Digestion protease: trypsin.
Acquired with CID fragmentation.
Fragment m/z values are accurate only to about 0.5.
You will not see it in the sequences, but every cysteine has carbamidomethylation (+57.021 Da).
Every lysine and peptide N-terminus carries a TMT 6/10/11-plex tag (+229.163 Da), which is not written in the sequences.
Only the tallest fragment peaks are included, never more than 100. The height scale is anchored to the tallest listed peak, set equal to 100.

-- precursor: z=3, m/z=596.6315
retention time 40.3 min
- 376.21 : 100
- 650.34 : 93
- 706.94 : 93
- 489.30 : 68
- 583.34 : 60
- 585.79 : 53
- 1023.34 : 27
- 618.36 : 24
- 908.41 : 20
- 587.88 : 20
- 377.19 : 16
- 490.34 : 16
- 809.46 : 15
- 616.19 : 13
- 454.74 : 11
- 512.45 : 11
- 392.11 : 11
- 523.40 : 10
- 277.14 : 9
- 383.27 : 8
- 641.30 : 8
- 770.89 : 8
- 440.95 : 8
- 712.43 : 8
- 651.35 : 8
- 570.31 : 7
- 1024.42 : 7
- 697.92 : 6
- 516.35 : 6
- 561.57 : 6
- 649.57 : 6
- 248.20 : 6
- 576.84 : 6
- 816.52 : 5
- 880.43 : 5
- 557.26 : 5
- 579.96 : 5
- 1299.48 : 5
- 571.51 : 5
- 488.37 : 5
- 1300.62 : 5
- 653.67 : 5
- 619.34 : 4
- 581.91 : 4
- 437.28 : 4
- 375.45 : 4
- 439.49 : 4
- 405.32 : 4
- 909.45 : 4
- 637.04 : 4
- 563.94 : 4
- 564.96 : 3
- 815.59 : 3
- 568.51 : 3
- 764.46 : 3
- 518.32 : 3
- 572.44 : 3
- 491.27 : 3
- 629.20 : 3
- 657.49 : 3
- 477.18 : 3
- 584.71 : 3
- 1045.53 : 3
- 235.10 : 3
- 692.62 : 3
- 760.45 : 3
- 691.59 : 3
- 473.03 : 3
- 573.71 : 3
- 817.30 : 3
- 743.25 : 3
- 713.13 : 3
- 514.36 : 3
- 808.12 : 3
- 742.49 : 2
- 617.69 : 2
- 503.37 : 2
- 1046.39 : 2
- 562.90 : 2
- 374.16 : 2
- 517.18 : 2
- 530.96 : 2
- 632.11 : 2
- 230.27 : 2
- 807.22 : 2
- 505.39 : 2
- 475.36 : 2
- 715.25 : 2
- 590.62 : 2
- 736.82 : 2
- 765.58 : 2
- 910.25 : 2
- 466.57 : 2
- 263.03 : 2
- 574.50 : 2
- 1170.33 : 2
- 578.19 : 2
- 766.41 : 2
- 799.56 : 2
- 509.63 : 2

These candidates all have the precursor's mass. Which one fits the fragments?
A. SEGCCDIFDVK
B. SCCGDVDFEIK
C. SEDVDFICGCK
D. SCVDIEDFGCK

B fits best.

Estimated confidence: very high, 99%
Fragment annotation: {"376.21": "y1", "377.19": "y1 isotope", "383.27": "y4²⁺", "454.74": "b6²⁺", "477.18": "b2", "489.30": "y2", "512.45": "b7²⁺", "585.79": "b8²⁺", "618.36": "y3", "619.34": "y3 isotope", "641.30": "b9-H2O²⁺", "650.34": "b9²⁺", "706.94": "b10²⁺", "809.46": "b5", "880.43": "y5", "908.41": "b6", "909.45": "b6 isotope", "1023.34": "b7", "1024.42": "b7 isotope", "1299.48": "b9", "1300.62": "b9 isotope"}